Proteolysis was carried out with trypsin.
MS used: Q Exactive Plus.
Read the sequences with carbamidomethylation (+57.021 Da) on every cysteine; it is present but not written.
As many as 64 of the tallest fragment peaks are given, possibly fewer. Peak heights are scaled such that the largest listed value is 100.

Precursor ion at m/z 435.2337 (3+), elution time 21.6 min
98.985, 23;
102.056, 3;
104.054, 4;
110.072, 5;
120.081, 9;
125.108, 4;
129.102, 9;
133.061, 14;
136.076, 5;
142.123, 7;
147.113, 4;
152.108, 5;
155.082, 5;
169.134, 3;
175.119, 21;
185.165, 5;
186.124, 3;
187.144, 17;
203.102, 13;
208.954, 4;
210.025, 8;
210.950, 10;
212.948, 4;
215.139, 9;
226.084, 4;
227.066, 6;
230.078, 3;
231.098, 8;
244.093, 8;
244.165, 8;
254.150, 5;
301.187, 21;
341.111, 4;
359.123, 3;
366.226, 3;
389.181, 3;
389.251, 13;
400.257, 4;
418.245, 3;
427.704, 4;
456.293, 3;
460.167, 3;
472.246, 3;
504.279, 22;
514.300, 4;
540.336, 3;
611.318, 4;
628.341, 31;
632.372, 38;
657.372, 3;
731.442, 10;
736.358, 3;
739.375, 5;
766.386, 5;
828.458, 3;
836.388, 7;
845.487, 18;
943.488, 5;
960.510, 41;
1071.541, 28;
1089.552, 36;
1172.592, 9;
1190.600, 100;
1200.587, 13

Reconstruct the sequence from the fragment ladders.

Converting the precursor at m/z 435.2337 (3+) to neutral mass gives 1302.679 Da.

From a start of water plus a proton (19.018), the y ions read from the C-terminal end:
y1 175.119: +156.101 = R
y3 389.251: +214.132 = a gap that fits L/I + T (order open)
y4 504.279: +115.028 = D
y5 632.372: +128.093 = K
y6 731.442: +99.070 = V
y7 845.487: +114.045 = N
y8 960.510: +115.023 = D
y9 1089.552: +129.042 = E
y10 1190.600: +101.048 = T
Last y ion to MH+: 113.09 = L/I

Partial sequence: LTEDNVKD(214.132 Da)R. I and L are not distinguished.

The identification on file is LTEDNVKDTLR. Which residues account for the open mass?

The gap of 214.132 is TL, calculated 214.132.
Its calculated mass is 1302.678 Da, and the precursor gives 1302.679.

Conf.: 0.99
Fragment ions: {"1190.600": "y10+", "960.510": "y8+", "632.372": "y5+", "1089.552": "y9+", "1071.541": "y9-H2O+", "504.279": "y4+", "175.119": "y1+", "845.487": "y7+", "187.144": "a2+", "389.251": "y3+", "203.102": "internal TE-CO", "731.442": "y6+", "215.139": "b2+", "1172.592": "y10-H2O+", "231.098": "internal TE", "943.488": "y8-NH3+", "341.111": "internal EDN-H2O", "366.226": "y6++", "230.078": "internal DN", "359.123": "internal EDN", "102.056": "E immonium", "186.124": "y3-H2O++", "460.167": "internal TEDN", "828.458": "y7-NH3+", "472.246": "y8-NH3++"}
Likely interfering peptide: DQNNVGPK [z=2] - y1+ 147.113, b2+ 244.093, y2+ 244.165, y3+ 301.187, y4+ 400.257, y5+ 514.300, y6+ 628.341